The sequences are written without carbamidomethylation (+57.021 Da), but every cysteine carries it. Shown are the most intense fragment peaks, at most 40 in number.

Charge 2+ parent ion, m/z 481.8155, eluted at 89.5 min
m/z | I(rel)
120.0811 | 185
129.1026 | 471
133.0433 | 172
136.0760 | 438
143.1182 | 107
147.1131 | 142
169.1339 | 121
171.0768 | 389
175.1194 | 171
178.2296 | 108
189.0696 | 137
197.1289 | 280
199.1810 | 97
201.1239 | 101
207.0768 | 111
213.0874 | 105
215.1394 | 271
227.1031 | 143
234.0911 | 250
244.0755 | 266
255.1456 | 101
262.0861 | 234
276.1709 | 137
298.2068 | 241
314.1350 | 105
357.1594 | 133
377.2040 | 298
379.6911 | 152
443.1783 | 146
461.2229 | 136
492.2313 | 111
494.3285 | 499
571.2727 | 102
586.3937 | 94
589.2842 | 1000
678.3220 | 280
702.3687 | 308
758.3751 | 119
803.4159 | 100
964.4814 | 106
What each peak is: none made
Peptide call: no reliable match
Neutral mass: 961.616 Da

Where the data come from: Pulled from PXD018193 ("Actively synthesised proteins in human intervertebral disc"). Sample from Homo sapiens. Sample conditions: material: nucleus pulposus; clinical group: adolescent idiopathic scoliosis (young, non-degenerated); treatment: ex vivo explant culture with heavy arginine and lysine in hypoxia (1% oxygen); time: 7 days; medium: arginine- and lysine-free alpha-MEM with 10% dialysed FBS, Arg6 and Lys4. Protease for the digest: trypsin. Spectra were recorded on Orbitrap Fusion Lumos using HCD fragmentation.